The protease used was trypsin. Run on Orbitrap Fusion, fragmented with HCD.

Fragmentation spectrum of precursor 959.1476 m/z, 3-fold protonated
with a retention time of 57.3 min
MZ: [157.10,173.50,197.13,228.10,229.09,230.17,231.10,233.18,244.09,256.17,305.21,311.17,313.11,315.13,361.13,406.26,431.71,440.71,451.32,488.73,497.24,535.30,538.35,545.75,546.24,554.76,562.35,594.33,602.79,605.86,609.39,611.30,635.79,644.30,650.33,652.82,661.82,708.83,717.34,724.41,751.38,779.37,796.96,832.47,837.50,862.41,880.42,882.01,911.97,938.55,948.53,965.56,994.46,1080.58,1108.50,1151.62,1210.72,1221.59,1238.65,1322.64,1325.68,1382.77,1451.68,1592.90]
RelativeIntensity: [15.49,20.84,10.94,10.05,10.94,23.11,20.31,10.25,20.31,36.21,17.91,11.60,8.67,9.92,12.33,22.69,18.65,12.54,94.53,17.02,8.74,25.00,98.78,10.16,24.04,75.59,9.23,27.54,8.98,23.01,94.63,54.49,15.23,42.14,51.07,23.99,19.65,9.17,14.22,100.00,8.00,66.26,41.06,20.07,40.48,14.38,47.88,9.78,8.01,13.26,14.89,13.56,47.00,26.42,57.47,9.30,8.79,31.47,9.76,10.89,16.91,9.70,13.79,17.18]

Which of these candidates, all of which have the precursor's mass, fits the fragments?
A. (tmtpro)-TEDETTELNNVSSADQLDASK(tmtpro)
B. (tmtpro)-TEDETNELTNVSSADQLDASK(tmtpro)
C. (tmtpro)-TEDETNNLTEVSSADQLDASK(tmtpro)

Result: C, (tmtpro)-TEDETNNLTEVSSADQLDASK(tmtpro).

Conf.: 0.99
Assignments:
ion	m/z
internal-NN	229.09
internal-ET	231.10
internal-DQ	244.09
cleaved tag	305.21
internal-ADQ	315.13
internal-SSAD	361.13
b1	406.26
y1	451.32
b2	535.30
y2	538.35
y3	609.39
b3	650.33
y4	724.41
a4	751.38
b4	779.37
y5	837.50
b5-H2O	862.41
b5	880.42
y6-NH3	948.53
y6	965.56
b6	994.46
y7	1080.58
b7	1108.50
y8	1151.62
b8	1221.59
y9	1238.65
b9	1322.64
y10	1325.68
b10	1451.68